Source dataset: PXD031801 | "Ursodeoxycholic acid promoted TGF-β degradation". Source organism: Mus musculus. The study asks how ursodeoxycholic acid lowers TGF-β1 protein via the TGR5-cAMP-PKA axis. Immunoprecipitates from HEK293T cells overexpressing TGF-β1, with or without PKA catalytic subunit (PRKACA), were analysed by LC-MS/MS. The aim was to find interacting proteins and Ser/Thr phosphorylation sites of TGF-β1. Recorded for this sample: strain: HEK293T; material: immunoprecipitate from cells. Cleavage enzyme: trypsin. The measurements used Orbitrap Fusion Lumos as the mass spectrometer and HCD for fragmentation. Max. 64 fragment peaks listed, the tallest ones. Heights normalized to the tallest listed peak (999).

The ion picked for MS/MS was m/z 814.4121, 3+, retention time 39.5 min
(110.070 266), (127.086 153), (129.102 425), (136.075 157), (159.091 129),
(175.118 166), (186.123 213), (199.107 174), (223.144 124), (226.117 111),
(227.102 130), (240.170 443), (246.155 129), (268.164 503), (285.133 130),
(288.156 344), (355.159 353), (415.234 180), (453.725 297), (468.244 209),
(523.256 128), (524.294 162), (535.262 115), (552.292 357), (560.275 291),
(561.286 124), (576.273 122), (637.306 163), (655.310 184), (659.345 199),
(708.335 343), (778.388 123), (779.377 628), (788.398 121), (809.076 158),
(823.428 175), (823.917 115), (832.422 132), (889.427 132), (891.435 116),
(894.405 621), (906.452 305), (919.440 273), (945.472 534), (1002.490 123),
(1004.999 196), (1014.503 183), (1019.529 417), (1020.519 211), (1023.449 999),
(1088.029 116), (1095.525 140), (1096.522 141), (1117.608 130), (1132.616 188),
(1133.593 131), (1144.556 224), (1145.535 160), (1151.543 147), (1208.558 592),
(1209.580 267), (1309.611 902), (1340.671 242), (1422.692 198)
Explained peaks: 175.118 is y1 +R | 246.155 is y2 +A | 523.256 is y4 +NY | 637.306 is y5 +N | 708.335 is y6 +A | 779.377 is y7 +A | 894.405 is y8 +D | 1023.449 is y9 +E | 1151.543 is y10 +K | 576.273 is y10(2+) | 1208.558 is y11 +G | 1309.611 is y12 +T | 655.310 is y12(2+) | 1422.692 is y13 +I | 832.422 is y15(2+) +QL | 945.472 is y17(2+) +PE | 268.164 is b2 +[Delta:H(2)C(2)]-QL | 415.234 is b3 +F | 552.292 is b4 +H | 778.388 is b6 +PE | 906.452 is b7 +Q | 453.725 is b7(2+) | 1019.529 is b8 +L | 1132.616 is b9 +I | 823.917 is y15-NH3(2+) | 1004.999 is y18-H2O(2+) | 535.262 is b4-NH3 | 889.427 is b7-NH3 | 1002.490 is b8-NH3 | 127.086 is a1 | 240.170 is a2 | 524.294 is a4 | 186.123 is int. GK | 199.107 is int. PE-CO | 227.102 is int. PE | 285.133 is int. FH | 355.159 is int. PEQ | 468.244 is int. PEQL | 110.070 is H immonium | 136.075 is Y immonium
Ranking: {"[Delta:H(2)C(2)]-QLFHPEQLITGKEDAANNYAR": "good, 90%"}
PTMs: an acetaldehyde adduct on the N-terminus
Calculated monoisotopic mass: 2440.2135 Da
Cleavages seen: 17 of 20
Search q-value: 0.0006
Measured neutral mass: 2440.214 Da